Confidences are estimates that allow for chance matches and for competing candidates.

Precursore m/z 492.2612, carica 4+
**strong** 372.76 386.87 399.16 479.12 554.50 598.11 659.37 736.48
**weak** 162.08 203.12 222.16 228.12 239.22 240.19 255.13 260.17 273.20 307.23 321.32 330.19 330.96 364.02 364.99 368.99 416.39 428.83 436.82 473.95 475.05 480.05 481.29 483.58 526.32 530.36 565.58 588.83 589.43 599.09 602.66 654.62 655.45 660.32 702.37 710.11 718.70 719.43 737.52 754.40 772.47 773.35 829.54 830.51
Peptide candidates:
1) (cam)-SQKEEISDQKPIEHIK | leaning
Neutral mass: 1965.016 Da
Marked peaks:
273.20: b2
330.19: b5²⁺
368.99: y6²⁺
386.87: b6²⁺
399.16: y10³⁺
481.29: b12³⁺
526.32: y4
530.36: b4
554.50: y9²⁺
565.58: y14³⁺
598.11: y10²⁺
654.62: y11²⁺
659.37: b5
660.32: b5 13C
736.48: y6
737.52: y6 13C
772.47: b6
773.35: b6 13C

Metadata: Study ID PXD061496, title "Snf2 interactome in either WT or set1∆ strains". This one is from Saccharomyces cerevisiae. Conditions of this sample: material: Snf2-GFP affinity purification; extract: GFP nanobody pull-down, in-gel trypsin digest. Proteolytic enzyme: trypsin. The instrument in this experiment was Orbitrap Fusion. Fragment tolerance: 0.5 m/z.